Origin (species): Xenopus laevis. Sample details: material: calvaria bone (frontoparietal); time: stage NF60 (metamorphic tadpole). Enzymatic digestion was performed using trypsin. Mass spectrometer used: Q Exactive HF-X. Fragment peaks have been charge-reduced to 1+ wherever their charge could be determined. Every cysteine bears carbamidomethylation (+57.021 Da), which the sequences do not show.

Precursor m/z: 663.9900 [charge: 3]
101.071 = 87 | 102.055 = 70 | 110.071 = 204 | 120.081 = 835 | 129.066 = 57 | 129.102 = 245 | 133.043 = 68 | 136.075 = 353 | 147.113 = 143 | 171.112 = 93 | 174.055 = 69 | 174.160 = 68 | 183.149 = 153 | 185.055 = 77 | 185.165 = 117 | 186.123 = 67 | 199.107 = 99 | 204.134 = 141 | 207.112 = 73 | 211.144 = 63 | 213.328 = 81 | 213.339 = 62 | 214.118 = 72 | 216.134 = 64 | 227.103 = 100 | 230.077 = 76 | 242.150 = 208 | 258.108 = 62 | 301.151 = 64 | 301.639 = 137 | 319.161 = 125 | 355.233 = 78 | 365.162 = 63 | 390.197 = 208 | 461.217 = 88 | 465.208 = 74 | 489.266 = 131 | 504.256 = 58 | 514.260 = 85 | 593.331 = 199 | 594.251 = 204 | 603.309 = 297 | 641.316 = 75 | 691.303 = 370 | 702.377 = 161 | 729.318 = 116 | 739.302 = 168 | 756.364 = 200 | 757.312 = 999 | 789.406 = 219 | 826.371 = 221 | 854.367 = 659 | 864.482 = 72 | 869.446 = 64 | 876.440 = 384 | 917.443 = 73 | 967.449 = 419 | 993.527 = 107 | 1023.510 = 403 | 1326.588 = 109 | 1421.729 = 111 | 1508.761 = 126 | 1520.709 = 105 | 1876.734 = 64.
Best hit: PTHEEYPIFSSVNVADGK
Conf.: 99%
Mods: none
Backbone bonds with an ion: 15 of 17
Neutral mass: 1988.948 Da
Assigned peaks:
m/z 102.055: immonium E
m/z 110.071: immonium H
m/z 120.081: immonium F
m/z 129.102: y1-H2O
m/z 136.075: immonium Y
m/z 147.113: y1
m/z 171.112: a2
m/z 183.149: internal PI-CO
m/z 186.123: y2-H2O
m/z 199.107: b2
m/z 204.134: y2
m/z 211.144: internal PI
m/z 214.118: internal VN
m/z 301.151: y3-H2O
m/z 319.161: y3
m/z 390.197: y4
m/z 465.208: b4
m/z 489.266: y5
m/z 594.251: b5
m/z 603.309: y6
m/z 702.377: y7
m/z 729.318: a6
m/z 739.302: b6-H2O
m/z 757.312: b6
m/z 789.406: y8
m/z 826.371: a7
m/z 854.367: b7
m/z 876.440: y9
m/z 967.449: b8
m/z 1023.510: y10